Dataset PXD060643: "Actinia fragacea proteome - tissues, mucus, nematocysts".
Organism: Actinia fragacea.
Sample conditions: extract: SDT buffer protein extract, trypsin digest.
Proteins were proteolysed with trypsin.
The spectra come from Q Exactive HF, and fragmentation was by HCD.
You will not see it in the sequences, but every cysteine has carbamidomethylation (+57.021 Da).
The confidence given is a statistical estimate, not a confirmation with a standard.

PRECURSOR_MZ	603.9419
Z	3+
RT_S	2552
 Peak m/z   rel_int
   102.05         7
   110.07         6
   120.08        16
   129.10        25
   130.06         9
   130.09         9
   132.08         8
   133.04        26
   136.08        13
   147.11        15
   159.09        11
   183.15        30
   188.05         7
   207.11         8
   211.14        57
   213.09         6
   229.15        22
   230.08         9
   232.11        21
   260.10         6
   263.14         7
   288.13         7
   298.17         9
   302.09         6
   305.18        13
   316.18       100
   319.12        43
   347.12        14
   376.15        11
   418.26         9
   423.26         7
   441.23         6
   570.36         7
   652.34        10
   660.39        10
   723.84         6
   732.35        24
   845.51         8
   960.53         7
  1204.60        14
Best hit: CWCVDEDGKEILGTK
ID confidence: 99%
Mods: only the fixed ones
Calculated mass: 1808.8073 Da
Mass error: -1.9 ppm
Explained intensity: 41%
Bonds covered: 9 of 14
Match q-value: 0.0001
Measured neutral mass: 1808.804 Da
Peptide ends: one end was not made by the enzyme
Residues whose order the peaks leave open: C1-W2, D5-E6, G8-K9, E10-I11, G13-T14
Annotated peaks:
ion	m/z
y_1 +K	147.11
y_3 +GT	305.18
y_4 +L	418.26
y_6 +EI	660.39
y_8 +GK	845.51
y_8^2	423.26
y_9 +D	960.53
y_11 +DE	1204.60
y_12^2 +V	652.34
y_13^2 +C	732.35
b_2 +CW	347.12
y_1-18	129.10
y_1-17	130.09
y_13-17^2	723.84
a_1	133.04
a_2	319.12
immonium E	102.05
immonium W	159.09